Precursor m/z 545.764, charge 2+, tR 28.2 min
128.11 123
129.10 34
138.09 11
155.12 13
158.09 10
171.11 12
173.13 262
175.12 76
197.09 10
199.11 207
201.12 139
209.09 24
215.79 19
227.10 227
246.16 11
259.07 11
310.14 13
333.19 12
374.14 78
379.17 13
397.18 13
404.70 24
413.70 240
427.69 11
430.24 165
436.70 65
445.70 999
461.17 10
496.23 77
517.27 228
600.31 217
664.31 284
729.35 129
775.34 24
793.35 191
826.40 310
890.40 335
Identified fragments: 175.12 -> y1; 246.16 -> y2; 333.19 -> y3; 430.24 -> y4; 517.27 -> y5; 664.31 -> y6; 793.35 -> y7; 397.18 -> y7(2+); 890.40 -> y8; 445.70 -> y8(2+); 496.23 -> y9(2+); 201.12 -> b2; 158.09 -> y1-17; 600.31 -> y6-64; 729.35 -> y7-64; 775.34 -> y7-18; 826.40 -> y8-64; 413.70 -> y8-64(2+); 436.70 -> y8-18(2+); 173.13 -> a2; 171.11 -> internal TP-28; 199.11 -> internal TP; 209.09 -> internal PE-18; 227.10 -> internal PE; 374.14 -> internal PEM[Oxidation]; 461.17 -> internal PEM[Oxidation]S
Best hit: VTPEM[Oxidation]SPSAR [99%]
Elemental formula: C44H75N13O17S; Calculated mass: 1089.5125 Da; Protein's organism: Stylophora pistillata; Precursor neutral mass: 1089.513 Da; Order not shown by the fragments: none

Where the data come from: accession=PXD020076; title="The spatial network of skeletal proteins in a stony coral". Sample species: Stylophora pistillata. Proteins were cut into peptides with trypsin. The instrument in this experiment was Q Exactive HF.